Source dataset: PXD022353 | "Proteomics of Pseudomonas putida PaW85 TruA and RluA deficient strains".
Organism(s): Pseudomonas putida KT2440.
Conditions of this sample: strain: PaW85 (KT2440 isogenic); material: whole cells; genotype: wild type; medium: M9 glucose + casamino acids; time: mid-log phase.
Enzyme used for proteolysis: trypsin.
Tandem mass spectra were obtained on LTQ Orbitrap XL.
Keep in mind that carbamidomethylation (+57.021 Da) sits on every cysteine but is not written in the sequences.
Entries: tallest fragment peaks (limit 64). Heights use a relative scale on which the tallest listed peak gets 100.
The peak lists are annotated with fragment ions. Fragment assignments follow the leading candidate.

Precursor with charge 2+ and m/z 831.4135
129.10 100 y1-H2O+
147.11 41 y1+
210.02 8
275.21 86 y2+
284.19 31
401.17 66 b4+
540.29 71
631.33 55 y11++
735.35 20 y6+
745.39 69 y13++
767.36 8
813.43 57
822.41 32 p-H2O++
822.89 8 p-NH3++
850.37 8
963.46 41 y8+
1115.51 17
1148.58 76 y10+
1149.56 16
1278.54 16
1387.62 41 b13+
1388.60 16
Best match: GDLDLGKLDSEEDKK
Probability correct: 99%
Modified residues: none
Chemical formula: C69H116N18O29
Calculated monoisotopic mass: 1660.8156 Da
Mass error: -1.9 ppm
Share of listed intensity explained: 72%
Protein: Chaperone protein HtpG (htpG, Q88FB9)
Protein positions: 492-506
Taxon: Pseudomonas putida
Order not shown by the fragments: G1-D2, L3-D4, G6-K7, L8-D9, S10-D13